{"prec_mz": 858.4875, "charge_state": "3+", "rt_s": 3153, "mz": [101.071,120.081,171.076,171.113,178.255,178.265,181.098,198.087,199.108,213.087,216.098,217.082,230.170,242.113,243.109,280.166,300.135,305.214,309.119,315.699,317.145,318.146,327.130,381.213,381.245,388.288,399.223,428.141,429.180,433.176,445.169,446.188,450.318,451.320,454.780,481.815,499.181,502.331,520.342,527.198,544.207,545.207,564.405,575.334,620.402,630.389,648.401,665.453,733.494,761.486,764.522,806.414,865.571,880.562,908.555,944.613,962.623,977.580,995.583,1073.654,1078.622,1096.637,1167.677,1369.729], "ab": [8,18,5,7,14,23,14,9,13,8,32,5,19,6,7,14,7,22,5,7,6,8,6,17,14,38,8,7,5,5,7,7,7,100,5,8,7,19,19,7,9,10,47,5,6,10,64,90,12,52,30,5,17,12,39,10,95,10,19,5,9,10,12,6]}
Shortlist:
1) K(tmtpro)SQIFSTASDNQPTVTIK(tmtpro) (98%)
Chemical formula: C101[13C]14H191N25[15N]4O36 | Monoisotopic mass: 2572.4358 Da | From protein: Endoplasmic reticulum chaperone BiP (Hspa5, P20029) | Residues: 448-465 | Protein's organism: Mus musculus | Order not fixed by the main ion series: K1-S2, S9-D10, N11-Q12
Fragment annotation: 101.071 (Imm-Q); 120.081 (Imm-F); 171.113 (internal-PT-CO); 181.098 (internal-PT-H2O); 198.087 (internal-SQ-H2O); 199.108 (internal-PT); 216.098 (internal-SQ); 243.109 (internal-NQ); 305.214 (tag ion); 315.699 (b3-H2O++); 381.245 (b4++); 399.223 (internal-PTVT); 445.169 (internal-SDNQ); 451.320 (y1+); 454.780 (b5++); 481.815 (y6++); 502.331 (b2-H2O+); 520.342 (b2+); 564.405 (y2+); 575.334 (b8-H2O++); 620.402 (a3+); 630.389 (b3-H2O+); 648.401 (b3+); 665.453 (y3+); 733.494 (a4+); 761.486 (b4+); 764.522 (y4+); 806.414 (b12++); 865.571 (y5+); 880.562 (a5+); 908.555 (b5+); 944.613 (y6-H2O+); 962.623 (y6+); 977.580 (b6-H2O+); 995.583 (b6+); 1073.654 (y7-NH3+); 1078.622 (b7-H2O+); 1096.637 (b7+); 1167.677 (b8+); 1369.729 (b10+)

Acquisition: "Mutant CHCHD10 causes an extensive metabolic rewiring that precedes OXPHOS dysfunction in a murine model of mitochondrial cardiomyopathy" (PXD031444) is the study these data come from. Sample source (organism): Mus musculus. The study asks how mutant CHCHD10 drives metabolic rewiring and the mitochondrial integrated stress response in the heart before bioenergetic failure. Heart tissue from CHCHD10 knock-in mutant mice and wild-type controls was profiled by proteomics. Sample details: material: heart. The proteins had been digested by trypsin. MS2 spectra: HCD, acquired on Orbitrap Fusion Lumos.